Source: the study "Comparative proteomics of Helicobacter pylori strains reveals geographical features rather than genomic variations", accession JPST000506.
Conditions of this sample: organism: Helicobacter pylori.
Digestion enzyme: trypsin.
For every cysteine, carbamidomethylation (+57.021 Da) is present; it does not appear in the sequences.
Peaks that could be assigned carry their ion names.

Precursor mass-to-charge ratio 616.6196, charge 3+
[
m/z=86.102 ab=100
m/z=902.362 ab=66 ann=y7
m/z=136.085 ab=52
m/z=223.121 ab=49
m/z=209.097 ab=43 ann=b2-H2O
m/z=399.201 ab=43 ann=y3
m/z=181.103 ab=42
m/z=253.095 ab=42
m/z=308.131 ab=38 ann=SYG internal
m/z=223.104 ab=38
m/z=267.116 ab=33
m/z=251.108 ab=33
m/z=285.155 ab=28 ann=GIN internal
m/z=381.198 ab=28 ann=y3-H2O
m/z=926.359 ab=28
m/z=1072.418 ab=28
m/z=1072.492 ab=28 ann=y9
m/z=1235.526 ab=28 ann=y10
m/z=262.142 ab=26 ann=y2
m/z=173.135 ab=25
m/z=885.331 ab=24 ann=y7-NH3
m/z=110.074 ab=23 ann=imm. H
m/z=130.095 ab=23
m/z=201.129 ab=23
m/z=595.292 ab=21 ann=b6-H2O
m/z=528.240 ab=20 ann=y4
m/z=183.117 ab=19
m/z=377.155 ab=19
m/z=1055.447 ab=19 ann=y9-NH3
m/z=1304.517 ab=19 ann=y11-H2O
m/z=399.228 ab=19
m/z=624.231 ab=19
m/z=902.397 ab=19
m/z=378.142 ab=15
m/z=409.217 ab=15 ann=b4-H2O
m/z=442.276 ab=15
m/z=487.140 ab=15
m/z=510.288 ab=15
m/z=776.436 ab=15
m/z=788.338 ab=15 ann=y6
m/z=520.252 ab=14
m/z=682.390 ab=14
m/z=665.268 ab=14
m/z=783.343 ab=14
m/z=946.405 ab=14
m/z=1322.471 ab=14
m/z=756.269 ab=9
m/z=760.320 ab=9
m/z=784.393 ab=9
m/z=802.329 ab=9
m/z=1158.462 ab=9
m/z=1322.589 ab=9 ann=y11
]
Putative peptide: EPLSVSYGINMEEHDK, firm
Chemical formula: C79H122N20O29S
Theoretical neutral mass: 1846.8407 Da
Mass error: -2.0 ppm
Cleavages seen: 8 of 15